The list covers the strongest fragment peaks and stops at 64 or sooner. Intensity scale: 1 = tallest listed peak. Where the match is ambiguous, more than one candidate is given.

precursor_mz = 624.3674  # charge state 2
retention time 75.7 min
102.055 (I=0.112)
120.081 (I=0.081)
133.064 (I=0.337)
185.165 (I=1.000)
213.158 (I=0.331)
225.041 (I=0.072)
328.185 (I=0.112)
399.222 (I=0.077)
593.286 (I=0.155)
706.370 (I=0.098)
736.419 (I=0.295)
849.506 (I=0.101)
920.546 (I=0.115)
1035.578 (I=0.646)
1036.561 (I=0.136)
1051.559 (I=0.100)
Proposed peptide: VLDAIDLFLTK, 90%
PTMs: none
Mass error: +2.4 ppm
Explained intensity: 73%
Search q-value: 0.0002
Protein: Vacuolar protein sorting-associated protein 54 (VPS54, Q12071)
Position in protein: 230-240
Order taken from the database: V1-L2, D6-K11
Marked peaks: Imm-F at 120.081, a2 at 185.165, b2 at 213.158, b3 at 328.185, b4 at 399.222, y6 at 736.419, y7 at 849.506, y8 at 920.546, y9 at 1035.578

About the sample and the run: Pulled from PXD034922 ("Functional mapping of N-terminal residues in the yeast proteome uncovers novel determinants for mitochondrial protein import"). The sample was obtained from Saccharomyces cerevisiae. The study tests whether N-terminal acetyltransferases NatA, NatB and NatC bind translating ribosomes that make specific sets of proteins, especially mitochondrial precursors for NatC. Protein A-tagged catalytic subunits (Ard1p, Nat3p, Mak3p) were immunoprecipitated by selective translating ribosome affinity purification, with an untagged strain as control. Co-purified proteins were identified by label-free LC-MS/MS in two independent experiments. Proteins were digested with trypsin. MS instrument: Q Exactive | fragmentation: HCD.